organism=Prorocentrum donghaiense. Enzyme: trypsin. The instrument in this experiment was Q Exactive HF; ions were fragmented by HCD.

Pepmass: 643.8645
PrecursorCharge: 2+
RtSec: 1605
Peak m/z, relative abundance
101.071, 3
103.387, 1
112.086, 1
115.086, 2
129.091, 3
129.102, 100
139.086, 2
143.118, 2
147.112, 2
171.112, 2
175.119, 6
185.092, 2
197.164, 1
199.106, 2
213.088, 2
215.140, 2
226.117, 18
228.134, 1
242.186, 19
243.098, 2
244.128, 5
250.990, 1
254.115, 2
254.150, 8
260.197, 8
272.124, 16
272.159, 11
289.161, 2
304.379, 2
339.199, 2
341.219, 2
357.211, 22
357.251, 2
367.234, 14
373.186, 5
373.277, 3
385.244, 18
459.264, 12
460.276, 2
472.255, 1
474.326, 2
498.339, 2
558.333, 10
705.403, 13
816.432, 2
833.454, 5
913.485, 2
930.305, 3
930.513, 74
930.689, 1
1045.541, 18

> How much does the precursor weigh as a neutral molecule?
1285.714 Da, obtained as 2 × (m/z − 1.00728).

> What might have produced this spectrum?
LKDPQFVGINR (confident, 99%)

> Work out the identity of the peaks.
101.071 (imm Q); 112.086 (imm R-NH3); 143.118 (internal-GI-CO); 171.112 (internal-GI); 175.119 (y1); 185.092 (internal-DP-CO); 213.088 (internal-DP); 226.117 (internal-PQ); 228.134 (internal-IN); 242.186 (b2); 244.128 (internal-KD); 289.161 (y2); 339.199 (b3-H2O); 357.211 (b3); 373.186 (internal-PQF); 459.264 (y4); 472.255 (internal-PQFV); 558.333 (y5); 705.403 (y6); 816.432 (y7-NH3); 833.454 (y7); 913.485 (y8-NH3); 930.513 (y8); 1045.541 (y9)

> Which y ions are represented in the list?
y1, y2, y4, y5, y6, y7, y8 and y9.

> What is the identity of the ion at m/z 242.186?
The m/z 242.186 peak is b2, meaning the first 2 residues (LK), charge 1+.

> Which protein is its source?
Serine/threonine-protein phosphatase (PCOR1329_LOCUS66349, A0ABN9WG58, Prorocentrum cordatum), residues 207 to 217; it is shared, with other genes numbering 2.